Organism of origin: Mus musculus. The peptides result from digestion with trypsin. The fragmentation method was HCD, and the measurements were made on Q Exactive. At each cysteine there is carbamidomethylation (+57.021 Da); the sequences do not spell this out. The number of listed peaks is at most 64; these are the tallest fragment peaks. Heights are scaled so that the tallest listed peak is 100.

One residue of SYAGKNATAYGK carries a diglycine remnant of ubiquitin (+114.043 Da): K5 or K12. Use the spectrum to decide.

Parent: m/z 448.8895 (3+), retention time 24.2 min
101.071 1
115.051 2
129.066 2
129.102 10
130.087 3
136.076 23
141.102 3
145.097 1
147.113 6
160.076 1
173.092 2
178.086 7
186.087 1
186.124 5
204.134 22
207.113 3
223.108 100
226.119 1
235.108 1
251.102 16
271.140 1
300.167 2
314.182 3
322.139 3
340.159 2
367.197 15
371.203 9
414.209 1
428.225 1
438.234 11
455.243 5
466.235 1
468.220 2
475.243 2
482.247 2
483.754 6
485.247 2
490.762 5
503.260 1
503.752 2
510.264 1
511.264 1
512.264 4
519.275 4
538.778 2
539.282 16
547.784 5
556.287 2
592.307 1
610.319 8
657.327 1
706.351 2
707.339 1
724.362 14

The ions y(2) at 204.134, y(3) at 367.197 and y(5) at 539.282 fit K5 and not K12. Result: site K5, SYAGK[GG]NATAYGK.

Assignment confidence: 0.99
Explained peaks:
mz,ion
223.108,a(2)
136.076,immonium Y
204.134,y(2)
251.102,b(2)
539.282,y(5)
367.197,y(3)
724.362,y(7)
438.234,y(4)
129.102,y(1)-H2O
371.203,internal AGK[GG]
610.319,y(6)
483.754,y(8)++
147.113,y(1)
547.784,y(10)++
186.124,y(2)-H2O
512.264,y(9)++
207.113,internal YA-CO
322.139,b(3)
130.087,y(1)-NH3
300.167,internal GK[GG]
485.247,internal AGK[GG]N
475.243,y(8)-NH3++
129.066,internal AG
706.351,y(7)-H2O
538.778,y(10)-H2O++
503.752,y(9)-NH3++
173.092,internal AT
707.339,y(7)-NH3
428.225,internal K[GG]NA
414.209,internal GK[GG]N
145.097,internal AT-CO
503.260,y(9)-H2O++
592.307,y(6)-H2O
235.108,internal YA
186.087,internal NA
101.071,internal AG-CO